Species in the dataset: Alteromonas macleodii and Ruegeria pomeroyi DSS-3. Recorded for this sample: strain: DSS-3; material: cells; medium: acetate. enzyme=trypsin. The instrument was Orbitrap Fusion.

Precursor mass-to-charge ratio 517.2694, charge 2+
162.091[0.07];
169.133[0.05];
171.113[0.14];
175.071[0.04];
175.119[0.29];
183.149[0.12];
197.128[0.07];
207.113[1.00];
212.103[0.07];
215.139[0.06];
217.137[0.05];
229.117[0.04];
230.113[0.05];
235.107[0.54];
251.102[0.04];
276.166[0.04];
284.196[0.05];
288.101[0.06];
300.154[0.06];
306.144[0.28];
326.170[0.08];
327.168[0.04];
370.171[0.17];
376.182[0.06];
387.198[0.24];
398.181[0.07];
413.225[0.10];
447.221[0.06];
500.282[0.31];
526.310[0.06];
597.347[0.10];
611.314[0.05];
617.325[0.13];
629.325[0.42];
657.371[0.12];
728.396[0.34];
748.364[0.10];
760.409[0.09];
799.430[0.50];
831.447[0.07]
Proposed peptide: SFAVEIPDR
How sure: 0.99
Competing matches: -
Modified residues: none | Mass error: +0.2 ppm | Backbone bonds with an ion: 6 of 8 | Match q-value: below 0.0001 | Neutral mass: 1032.524 Da
Fragment ions:
- y1+, 175.119
- y3+, 387.198
- y4+, 500.282
- y5+, 629.325
- y6+, 728.396
- y7+, 799.430
- b2+, 235.107
- b3+, 306.144
- y3-NH3+, 370.171
- y5-H2O+, 611.314
- a2+, 207.113
- internal AV, 171.113
- internal VE, 229.117
- internal AVE, 300.154
- internal IPD, 326.170
- internal FAVE, 447.221
Looks chimeric with: GATPIDYAYAIHTR, 3+, precursor 516.93. Ions: b3+ 230.113, y2+ 276.166, b4+ 327.168, y3+ 413.225, y4+ 526.310, y5+ 597.347, y6+ 760.409, y7+ 831.447